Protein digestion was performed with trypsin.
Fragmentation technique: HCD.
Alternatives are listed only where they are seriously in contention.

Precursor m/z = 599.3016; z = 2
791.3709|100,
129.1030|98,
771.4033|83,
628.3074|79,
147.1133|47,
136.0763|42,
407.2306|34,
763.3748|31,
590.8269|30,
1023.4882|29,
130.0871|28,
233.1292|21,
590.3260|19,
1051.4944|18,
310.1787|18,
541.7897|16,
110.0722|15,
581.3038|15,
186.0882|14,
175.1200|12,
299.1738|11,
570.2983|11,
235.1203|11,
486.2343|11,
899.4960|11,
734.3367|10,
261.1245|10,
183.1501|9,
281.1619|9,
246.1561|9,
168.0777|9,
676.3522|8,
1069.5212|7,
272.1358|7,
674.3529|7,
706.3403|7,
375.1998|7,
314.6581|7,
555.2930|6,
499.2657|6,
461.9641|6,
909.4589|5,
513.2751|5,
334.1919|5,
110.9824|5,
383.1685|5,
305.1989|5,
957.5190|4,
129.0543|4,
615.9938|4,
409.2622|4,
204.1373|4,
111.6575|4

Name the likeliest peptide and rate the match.
DRQVEYPYK - confident

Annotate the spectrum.
147.11 = y1; 310.18 = y2; 407.23 = y3; 570.30 = y4; 541.79 = y8++; 272.14 = b2; 499.27 = b4; 628.31 = b5; 314.66 = b5++; 791.37 = b6; 1051.49 = b8; 129.10 = y1-H2O; 130.09 = y1-NH3; 383.17 = b3-NH3; 763.37 = a6; 233.13 = internal-YP-CO; 261.12 = internal-YP; 136.08 = imm Y

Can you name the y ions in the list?
y1, y2, y3, y4 and y8.

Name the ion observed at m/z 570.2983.
mz=570.2983; ion=y4; description=the last 4 residues (YPYK), charge 1+

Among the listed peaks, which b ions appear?
b2, b4, b5, b6 and b8.